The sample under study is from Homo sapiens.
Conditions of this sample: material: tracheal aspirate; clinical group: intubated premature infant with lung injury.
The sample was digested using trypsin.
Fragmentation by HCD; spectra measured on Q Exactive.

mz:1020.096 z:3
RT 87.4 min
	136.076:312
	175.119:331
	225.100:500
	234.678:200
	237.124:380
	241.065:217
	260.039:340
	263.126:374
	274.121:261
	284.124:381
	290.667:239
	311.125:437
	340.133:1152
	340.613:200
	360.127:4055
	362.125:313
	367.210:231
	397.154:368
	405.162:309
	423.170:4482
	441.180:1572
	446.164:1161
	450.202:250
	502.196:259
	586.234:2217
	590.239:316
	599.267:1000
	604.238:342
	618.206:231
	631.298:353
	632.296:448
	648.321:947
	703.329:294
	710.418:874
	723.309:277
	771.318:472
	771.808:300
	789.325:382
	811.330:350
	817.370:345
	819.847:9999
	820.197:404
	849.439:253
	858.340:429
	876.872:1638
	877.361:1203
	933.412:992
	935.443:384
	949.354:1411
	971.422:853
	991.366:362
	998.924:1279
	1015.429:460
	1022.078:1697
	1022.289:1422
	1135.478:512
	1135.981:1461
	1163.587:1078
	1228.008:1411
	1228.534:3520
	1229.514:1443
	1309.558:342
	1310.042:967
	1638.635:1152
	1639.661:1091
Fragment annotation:
136.076 imm Y
175.119 y1
241.065 b2
274.121 int. C(+57.02)L
340.133 b3
405.162 int. C(+57.02)LM
423.170 b4-H2O
441.180 b4
450.202 int. TYGQ
586.234 b5-H2O
604.238 b5
631.298 y5-NH3
648.321 y5
771.318 y12(2+)
789.325 b7
811.330 y13-NH3(2+)
819.847 y13(2+)
876.872 y14(2+)
877.361 y7-NH3
933.412 y15(2+)
949.354 b8
998.924 y16(2+)
1135.478 y18(2+)
1228.008 y20(2+)
1309.558 y21(2+)
Best match: C(+39.99)PVTYGQC(+57.02)LMLNPPNFC(+57.02)EMDGQC(+57.02)KR
Estimated confidence: 75%
Not ruled out: something else (confidence 25%)
Neutral mass: 3057.266 Da